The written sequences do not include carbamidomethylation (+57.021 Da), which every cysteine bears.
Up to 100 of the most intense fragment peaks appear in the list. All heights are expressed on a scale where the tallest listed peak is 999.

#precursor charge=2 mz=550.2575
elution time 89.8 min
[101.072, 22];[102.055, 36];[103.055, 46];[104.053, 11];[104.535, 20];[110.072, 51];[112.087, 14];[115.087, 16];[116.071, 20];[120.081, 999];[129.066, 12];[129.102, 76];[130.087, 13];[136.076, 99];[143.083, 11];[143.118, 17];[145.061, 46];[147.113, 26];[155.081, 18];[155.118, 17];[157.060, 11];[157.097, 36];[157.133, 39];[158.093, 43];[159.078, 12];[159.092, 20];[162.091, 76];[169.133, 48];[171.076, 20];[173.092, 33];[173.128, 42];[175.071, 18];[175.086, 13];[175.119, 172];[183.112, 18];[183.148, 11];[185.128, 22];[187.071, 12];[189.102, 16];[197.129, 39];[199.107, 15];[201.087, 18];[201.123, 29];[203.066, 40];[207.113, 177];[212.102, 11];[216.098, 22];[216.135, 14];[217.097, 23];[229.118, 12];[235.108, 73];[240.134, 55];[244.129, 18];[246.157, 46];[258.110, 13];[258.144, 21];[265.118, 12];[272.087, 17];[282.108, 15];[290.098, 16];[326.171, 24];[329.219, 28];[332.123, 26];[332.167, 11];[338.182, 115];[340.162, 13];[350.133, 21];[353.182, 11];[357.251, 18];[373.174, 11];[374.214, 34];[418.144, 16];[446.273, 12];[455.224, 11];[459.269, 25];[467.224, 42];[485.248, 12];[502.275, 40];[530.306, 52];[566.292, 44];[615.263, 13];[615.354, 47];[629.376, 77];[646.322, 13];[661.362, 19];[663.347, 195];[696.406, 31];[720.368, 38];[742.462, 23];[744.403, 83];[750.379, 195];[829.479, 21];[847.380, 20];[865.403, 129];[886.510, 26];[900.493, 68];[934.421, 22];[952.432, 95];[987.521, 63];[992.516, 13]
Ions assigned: y1 175.119; y2 338.182; y3 467.224; y4 566.292; y5 663.347; y6 750.379; y7 865.403; y8 952.432; b2 235.108; b3 350.133; y1-NH3 158.093; y5-NH3 646.322; y8-H2O 934.421; b2-H2O 217.097; b3-H2O 332.123; a2 207.113; PV-CO internal 169.133; SD-CO internal 175.071; PV internal 197.129; VE-CO internal 201.123; SD internal 203.066; VE internal 229.118; SDS-H2O internal 272.087; SDS internal 290.098; PVE internal 326.171; immonium E 102.055; immonium R-NH3 112.087; immonium F 120.081; immonium Y 136.076
Top candidate: FSDSPVEYR
Est. probability: 99%
Modifications: none
Elemental formula: C49H70N12O17
Share of listed intensity explained: 59%
Bond coverage: 8 of 8
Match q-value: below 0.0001
Protein's organism: Bordetella bronchiseptica
Order taken from the database: none

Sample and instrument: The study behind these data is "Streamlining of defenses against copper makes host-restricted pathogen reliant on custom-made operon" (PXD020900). organism=Bordetella bronchiseptica. Sample conditions: material: cells; medium: Stainer-Scholte medium. The digest was prepared with trypsin. Data acquired on Q Exactive.